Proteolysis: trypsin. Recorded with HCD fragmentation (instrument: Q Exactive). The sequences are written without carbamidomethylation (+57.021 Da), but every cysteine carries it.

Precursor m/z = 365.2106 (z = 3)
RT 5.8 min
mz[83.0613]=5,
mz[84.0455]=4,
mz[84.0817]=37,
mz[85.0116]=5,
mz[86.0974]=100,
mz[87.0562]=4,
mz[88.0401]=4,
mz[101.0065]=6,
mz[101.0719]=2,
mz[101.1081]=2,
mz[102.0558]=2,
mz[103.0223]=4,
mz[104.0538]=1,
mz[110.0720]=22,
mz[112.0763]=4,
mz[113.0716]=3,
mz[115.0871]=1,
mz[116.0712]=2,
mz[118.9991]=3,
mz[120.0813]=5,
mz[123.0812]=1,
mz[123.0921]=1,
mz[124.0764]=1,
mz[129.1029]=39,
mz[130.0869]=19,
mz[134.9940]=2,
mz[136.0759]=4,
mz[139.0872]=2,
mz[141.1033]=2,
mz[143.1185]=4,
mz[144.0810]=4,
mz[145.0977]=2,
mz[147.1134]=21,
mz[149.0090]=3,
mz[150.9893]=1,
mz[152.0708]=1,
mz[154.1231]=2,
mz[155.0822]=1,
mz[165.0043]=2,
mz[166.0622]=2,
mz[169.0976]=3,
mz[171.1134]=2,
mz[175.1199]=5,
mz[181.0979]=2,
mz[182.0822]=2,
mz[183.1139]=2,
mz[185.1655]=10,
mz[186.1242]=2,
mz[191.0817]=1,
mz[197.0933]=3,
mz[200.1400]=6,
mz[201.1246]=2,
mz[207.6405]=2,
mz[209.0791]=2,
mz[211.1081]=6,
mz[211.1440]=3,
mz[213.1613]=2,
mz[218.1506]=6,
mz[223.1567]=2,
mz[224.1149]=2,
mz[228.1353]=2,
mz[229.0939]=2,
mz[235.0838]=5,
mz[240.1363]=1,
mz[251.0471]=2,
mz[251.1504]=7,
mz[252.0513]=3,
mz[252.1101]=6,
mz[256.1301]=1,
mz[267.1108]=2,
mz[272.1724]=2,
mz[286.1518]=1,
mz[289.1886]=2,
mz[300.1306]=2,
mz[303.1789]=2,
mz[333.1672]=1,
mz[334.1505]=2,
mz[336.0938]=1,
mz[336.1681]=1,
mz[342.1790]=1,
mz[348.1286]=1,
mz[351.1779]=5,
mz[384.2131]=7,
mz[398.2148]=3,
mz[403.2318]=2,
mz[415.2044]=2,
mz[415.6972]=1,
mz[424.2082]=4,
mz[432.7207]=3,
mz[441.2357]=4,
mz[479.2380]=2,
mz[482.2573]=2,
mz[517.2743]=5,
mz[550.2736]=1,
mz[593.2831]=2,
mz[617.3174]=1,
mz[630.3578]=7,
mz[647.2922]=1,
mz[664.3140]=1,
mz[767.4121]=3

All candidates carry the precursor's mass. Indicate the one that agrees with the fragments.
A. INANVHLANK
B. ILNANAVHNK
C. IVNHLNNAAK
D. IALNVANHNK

C
b and y ions matched: 2 for A, 2 for B, 11 for C and 2 for D.

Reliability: confident, 99%
Interpreted peaks: Imm-K-NH3 at 84.08; Imm-L/I at 86.10; Imm-N at 87.06; Imm-K at 101.11; Imm-H at 110.07; y1-H2O at 129.10; y1-NH3 at 130.09; y3²⁺ at 145.10; y1 at 147.11; a2 at 185.17; y2-H2O at 200.14; y2-NH3 at 201.12; b2 at 213.16; y2 at 218.15; int HL-CO at 223.16; int NH-CO at 224.11; int LN at 228.14; int NN at 229.09; int HL at 251.15; int NH at 252.11; y3 at 289.19; int NNA at 300.13; int LNN at 342.18; int VNH at 351.18; y7²⁺ at 384.21; y4 at 403.23; y8-NH3²⁺ at 432.72; y8²⁺ at 441.24; int NHLN at 479.24; y9-NH3²⁺ at 482.26; y5 at 517.27; y6 at 630.36; y7 at 767.41